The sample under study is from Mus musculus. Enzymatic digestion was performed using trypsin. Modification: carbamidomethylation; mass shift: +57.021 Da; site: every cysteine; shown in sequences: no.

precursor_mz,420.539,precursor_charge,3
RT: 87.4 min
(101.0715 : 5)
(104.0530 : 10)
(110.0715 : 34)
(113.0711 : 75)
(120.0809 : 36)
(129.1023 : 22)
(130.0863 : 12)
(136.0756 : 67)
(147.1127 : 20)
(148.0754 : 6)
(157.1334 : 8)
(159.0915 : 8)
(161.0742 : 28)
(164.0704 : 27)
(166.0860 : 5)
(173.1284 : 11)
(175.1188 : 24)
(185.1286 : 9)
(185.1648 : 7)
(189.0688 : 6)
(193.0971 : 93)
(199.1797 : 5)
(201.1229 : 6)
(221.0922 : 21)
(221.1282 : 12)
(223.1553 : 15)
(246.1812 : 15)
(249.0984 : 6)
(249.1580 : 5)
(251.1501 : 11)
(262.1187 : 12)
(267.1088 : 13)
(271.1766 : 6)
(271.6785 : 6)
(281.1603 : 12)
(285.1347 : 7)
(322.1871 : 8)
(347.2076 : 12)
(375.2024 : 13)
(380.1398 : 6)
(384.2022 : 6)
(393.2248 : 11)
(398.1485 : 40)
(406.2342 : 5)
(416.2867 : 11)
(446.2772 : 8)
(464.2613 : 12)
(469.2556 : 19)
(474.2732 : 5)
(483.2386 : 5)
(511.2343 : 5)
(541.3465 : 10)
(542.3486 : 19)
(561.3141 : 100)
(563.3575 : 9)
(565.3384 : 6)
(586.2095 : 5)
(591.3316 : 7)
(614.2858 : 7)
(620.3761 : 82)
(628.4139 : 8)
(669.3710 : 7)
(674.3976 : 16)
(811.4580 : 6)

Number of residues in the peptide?
Its length is 11 residues.

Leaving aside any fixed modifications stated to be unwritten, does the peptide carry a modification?
None.

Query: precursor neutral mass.
Multiplying (m/z − 1.00728) by 3 gives a neutral mass of 1258.595 Da.

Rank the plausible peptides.
- GMMEHIPAAFR - 0.99

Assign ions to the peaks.
imm(M) 104.05, imm(H) 110.07, imm(F) 120.08, a2 161.07, y1 175.12, b2 189.07, y5(2+) 281.16, y2 322.19, internal MEH-H2O 380.14, y3 393.22, internal MEH 398.15, y7(2+) 406.23, y4 464.26, internal MEHI 511.23, y5 561.31, b5 586.21, y6 674.40, y7 811.46

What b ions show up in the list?
b2 and b5.

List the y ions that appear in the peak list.
y1, y2, y3, y4, y5, y6 and y7.

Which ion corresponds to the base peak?
You are looking at y5 at m/z 561.3141, which corresponds to the last 5 residues (PAAFR), charge 1+.